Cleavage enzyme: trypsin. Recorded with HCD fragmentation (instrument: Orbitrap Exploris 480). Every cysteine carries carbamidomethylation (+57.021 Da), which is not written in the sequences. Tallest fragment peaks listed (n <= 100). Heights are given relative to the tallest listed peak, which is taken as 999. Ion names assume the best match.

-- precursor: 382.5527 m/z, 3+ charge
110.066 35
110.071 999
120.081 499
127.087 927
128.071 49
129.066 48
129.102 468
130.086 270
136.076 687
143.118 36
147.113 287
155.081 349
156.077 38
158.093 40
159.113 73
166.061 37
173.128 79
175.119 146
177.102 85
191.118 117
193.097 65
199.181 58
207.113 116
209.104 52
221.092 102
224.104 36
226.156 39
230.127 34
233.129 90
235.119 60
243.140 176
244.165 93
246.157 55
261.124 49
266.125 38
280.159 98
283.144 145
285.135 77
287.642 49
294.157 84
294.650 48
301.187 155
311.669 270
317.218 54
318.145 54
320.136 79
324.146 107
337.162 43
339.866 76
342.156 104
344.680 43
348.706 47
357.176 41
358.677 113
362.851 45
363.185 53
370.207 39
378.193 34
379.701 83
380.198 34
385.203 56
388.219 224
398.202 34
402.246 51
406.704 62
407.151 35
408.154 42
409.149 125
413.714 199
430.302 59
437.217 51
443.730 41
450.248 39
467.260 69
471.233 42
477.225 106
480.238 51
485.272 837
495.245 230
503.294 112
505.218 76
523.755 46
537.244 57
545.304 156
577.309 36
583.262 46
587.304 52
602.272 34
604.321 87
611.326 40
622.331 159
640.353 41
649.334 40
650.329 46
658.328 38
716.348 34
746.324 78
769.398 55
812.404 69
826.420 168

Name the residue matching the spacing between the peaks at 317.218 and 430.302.
Peak-to-peak difference 113.084; matches leucine or isoleucine (L/I), residue mass 113.084.

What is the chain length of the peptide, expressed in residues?
Length: 11 residues.

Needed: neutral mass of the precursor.
It comes to 1144.636 Da, via (m/z − 1.00728) × 3.

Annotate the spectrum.
ion	m/z
imm. H	110.071
b(2)	129.066
y(1)-H2O	129.102
y(1)-NH3	130.086
y(1)	147.113
y(3)++	159.113
b(3)	266.125
b(6)++	294.157
y(3)	317.218
b(4)	337.162
y(9)+++	339.866
y(6)++	348.706
b(7)++	358.677
y(4)	430.302
b(9)++	443.730
b(5)	450.248
b(6)	587.304
b(7)	716.348

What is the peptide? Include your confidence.
GAHALHELGIK
P(correct): 99%
Other candidates: n/a